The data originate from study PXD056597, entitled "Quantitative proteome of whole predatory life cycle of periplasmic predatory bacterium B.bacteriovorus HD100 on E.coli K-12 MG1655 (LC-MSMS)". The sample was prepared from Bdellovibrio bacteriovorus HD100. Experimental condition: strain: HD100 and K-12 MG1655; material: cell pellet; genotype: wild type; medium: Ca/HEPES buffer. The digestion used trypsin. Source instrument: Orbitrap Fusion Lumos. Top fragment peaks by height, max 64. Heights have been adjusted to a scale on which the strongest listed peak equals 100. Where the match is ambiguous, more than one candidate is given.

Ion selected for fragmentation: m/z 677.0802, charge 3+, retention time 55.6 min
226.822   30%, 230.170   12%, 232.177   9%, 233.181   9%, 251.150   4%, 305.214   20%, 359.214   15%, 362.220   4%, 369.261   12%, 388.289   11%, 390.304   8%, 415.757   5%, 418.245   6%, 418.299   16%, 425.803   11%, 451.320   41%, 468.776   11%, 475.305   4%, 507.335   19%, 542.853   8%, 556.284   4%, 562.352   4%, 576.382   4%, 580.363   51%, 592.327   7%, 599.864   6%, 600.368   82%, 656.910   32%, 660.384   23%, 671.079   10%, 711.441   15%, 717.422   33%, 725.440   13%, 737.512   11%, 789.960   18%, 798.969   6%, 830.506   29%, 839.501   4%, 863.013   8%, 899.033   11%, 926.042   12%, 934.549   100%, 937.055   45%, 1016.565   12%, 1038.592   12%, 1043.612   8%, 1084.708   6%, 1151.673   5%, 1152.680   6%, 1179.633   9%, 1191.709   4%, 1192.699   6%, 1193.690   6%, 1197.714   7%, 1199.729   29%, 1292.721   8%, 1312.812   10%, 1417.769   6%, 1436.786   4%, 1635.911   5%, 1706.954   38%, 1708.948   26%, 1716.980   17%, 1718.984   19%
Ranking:
1. (+304.21)-K(+304.21)LYADLHEK(+304.21), 99%
Elemental formula: C75[13C]21H156N16[15N]6O24 | Bond coverage: 8 of 8 | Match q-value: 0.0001 | Source protein: Putative formiminoglutamase (Bd1603, Q6MMM4) | Residues: 148-156 | Organism: Bdellovibrio bacteriovorus | Measured neutral mass: 2028.219 Da
Annotated peaks: 251.15 [LH internal], 305.21 [tag ion], 359.21 [y3^2+], 369.26 [b1^2+], 415.76 [y4^2+], 425.80 [b2^2+], 451.32 [y1], 507.34 [b3^2+], 542.85 [b4^2+], 562.35 [y2-18], 580.36 [y2], 600.37 [b5^2+], 656.91 [b6^2+], 671.08 [p-18^3+], 717.42 [y3], 725.44 [b7^2+], 737.51 [b1], 789.96 [b8^2+], 830.51 [y4], 1016.57 [y6], 1084.71 [b4], 1179.63 [y7], 1199.73 [b5], 1292.72 [y8], 1312.81 [b6]